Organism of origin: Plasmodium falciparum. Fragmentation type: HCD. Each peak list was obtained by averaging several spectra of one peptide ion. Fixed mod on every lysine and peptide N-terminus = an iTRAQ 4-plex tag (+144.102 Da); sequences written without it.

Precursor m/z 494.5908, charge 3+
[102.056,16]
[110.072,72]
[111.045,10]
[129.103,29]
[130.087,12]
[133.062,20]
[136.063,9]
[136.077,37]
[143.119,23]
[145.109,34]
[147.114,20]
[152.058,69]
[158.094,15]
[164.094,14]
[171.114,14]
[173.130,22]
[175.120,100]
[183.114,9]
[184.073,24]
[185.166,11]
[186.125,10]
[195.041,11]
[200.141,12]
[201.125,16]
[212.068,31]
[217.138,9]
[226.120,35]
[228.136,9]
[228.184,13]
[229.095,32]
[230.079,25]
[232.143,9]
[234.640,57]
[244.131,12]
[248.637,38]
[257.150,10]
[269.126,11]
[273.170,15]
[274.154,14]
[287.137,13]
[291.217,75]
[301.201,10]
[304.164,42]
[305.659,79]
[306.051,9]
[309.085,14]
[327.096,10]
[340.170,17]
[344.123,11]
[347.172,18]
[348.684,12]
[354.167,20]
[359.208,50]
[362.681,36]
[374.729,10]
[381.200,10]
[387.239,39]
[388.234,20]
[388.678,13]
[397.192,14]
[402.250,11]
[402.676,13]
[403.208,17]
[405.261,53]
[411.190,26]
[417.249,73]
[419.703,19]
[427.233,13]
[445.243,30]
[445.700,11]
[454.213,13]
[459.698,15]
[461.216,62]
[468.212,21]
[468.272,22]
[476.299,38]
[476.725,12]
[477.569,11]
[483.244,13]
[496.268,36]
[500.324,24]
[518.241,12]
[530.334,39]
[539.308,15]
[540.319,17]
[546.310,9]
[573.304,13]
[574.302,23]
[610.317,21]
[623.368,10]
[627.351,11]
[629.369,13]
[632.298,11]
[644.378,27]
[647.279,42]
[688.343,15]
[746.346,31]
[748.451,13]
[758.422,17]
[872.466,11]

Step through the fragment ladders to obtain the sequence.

The neutral mass is 1480.751 Da for the 3+ precursor at m/z 494.5908.

y series, read from the C-terminus, beginning at water plus a proton (19.018):
y1 175.120: +156.102 = R
y2 304.164: +129.044 = E
y3 417.249: +113.085 = L/I
y4 530.334: +113.085 = L/I
y5 644.378: +114.044 = N
y6 758.422: +114.044 = N
y7 872.466: +114.044 = N
Subtracting the last y ion from MH+: 609.29 = a gap (residues unknown)

From the N-terminus, the b series, with one proton (1.007) as its origin:
b2 359.208: +358.201 = possibly D + V, after taking off the terminal +144.10
b3 496.268: +137.060 = H
b4 610.317: +114.049 = N

So far the sequence reads [gap 358.201]HNNNNLLER, with masses in place of the unread parts. I and L are not distinguished.

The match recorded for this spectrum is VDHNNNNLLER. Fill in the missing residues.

[+144.1021]-VD weighs 358.197, for the gap of 358.201.
The whole peptide comes to 1480.750 Da, against 1480.751 measured.

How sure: 0.99
Identified fragments:
y1 175.120
b4++ 305.659
y3 417.249
H immonium 110.072
b2 359.208
y2 304.164
y4 530.334
b3++ 248.637
b3 496.268
b5++ 362.681
intact tag 145.109
y5 644.378
b6-NH3++ 411.190
a3 468.272
b7-NH3++ 468.212
b4 610.317
b5-NH3++ 354.167
b6++ 419.703
y6 758.422
E immonium 102.056
y1-NH3 158.094
y2-NH3 287.137
b7++ 476.725
y5-NH3 627.351
y7 872.466